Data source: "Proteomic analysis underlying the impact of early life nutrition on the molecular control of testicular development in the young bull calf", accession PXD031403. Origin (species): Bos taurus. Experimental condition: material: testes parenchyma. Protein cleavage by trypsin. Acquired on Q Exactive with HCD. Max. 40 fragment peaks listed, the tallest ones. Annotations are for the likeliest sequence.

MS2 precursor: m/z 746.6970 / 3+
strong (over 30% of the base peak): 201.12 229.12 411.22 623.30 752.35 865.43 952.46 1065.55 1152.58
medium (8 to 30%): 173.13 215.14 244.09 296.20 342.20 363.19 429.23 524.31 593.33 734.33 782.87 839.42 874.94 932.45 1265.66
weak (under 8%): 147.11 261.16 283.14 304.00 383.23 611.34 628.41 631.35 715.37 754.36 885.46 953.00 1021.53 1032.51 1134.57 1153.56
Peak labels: y(1)+ +K at 147.11; y(9)+ at 1153.56; y(12)++ +PAW at 754.36; y(13)++ +G at 782.87; y(14)++ +L at 839.42; y(15)++ +A at 874.94; y(16)++ +D at 932.45; y(18)++ +SL at 1032.51; b(3)-H2O+ at 244.09
Possible sequences:
* SSSLDALGPAWKEEEASFWK	fairly high, 90%
Mods: none | Chemical formula: C102H148N24O33 | Intensity explained: 12% | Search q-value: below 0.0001 | Precursor neutral mass: 2237.069 Da | Residues whose order the peaks leave open: S3-L4, P9-W11, K12-W19
Probably co-isolated: DLLSLSLEPYSEK, 2+, precursor 747.39. Ions: b(2)+ at 229.12; b(3)+ at 342.20; y(3)+ at 363.19; b(4)+ at 429.23; y(5)+ at 623.30; y(6)+ at 752.35; y(7)+ at 865.43; y(8)+ at 952.46; y(9)+ at 1065.55; y(10)+ at 1152.58; y(11)+ at 1265.66